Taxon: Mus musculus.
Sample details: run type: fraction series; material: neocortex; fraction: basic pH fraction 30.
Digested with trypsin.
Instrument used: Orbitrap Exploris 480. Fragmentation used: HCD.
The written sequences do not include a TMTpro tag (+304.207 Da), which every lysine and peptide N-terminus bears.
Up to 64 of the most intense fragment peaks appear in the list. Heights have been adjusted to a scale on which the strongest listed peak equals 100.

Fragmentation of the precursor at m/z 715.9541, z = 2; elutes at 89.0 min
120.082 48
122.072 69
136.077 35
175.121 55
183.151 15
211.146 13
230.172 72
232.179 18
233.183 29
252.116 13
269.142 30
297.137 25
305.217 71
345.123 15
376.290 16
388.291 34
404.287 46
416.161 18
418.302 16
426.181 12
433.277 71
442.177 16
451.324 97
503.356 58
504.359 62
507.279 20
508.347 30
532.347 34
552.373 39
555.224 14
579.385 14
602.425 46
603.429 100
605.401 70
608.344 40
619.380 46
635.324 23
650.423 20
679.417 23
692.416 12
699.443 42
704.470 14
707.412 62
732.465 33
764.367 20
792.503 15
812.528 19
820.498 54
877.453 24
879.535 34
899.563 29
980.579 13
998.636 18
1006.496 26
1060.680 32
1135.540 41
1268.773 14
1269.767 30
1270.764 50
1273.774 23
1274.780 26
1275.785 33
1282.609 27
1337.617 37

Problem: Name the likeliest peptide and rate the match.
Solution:
1. QVSLFTK	very high

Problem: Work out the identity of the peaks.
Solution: 451.324 = y1; 552.373 = y2; 699.443 = y3; 812.528 = y4; 899.563 = y5; 998.636 = y6; 433.277 = b1; 532.347 = b2; 619.380 = b3; 732.465 = b4; 879.535 = b5; 980.579 = b6; 704.470 = a4; 120.082 = imm(F); 305.217 = whole tag

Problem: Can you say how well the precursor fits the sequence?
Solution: m/z (calc) = 715.9468; error = +10.2 ppm.

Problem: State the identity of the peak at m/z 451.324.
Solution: It is y1 at m/z 451.324: the last residue (K), charge 1+.

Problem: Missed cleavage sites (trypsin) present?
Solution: There are none.